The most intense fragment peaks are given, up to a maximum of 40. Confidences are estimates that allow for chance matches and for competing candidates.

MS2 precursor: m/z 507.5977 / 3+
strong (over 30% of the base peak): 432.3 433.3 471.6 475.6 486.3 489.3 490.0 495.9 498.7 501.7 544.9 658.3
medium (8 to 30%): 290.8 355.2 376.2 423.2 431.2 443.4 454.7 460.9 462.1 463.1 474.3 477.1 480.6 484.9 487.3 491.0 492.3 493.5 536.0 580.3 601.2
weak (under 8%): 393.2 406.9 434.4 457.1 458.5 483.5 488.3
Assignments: [(376.2, "y1 +K[TMT6plex]"), (433.3, "y2 +G"), (580.3, "y3 +M[Oxidation]"), (290.8, "y3^2+"), (355.2, "y4^2+ +E"), (432.3, "y6^2+ +PG"), (460.9, "y7^2+ +G"), (601.2, "b3 +[TMT6plex]-NQE"), (658.3, "b4 +G"), (406.9, "b6^2+ +PG"), (471.6, "b7^2+ +E"), (544.9, "b8^2+ +M[Oxidation]"), (501.7, "precursor-H2O^3+"), (434.4, "y2 M+1")]
Ranked matches:
1. [TMT6plex]-NQEGPGEM[Oxidation]GK[TMT6plex], probability 99%
Molecular formula: C57[13C]8H107N15[15N]2O22S
Explained intensity: 39%
Bonds covered: 6 of 9
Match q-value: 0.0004
Source protein: Polypeptide N-acetylgalactosaminyltransferase 13 (GALNT13, Q8IUC8)
Observed mass: 1519.771 Da
Stretches of unproven order: N1-E3, P5-G6

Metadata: Sample source (organism): Homo sapiens. The sample: run type: fraction series; material: hiPSC-derived pancreatic endocrine cells and adult pancreatic islets (mixed in TMT pool); extract: basic pH reversed-phase peptide fraction. Protein digestion was performed with trypsin. MS/MS on Orbitrap Fusion, fragmentation by CID. Low-resolution MS/MS; allow 0.5 m/z on fragment masses.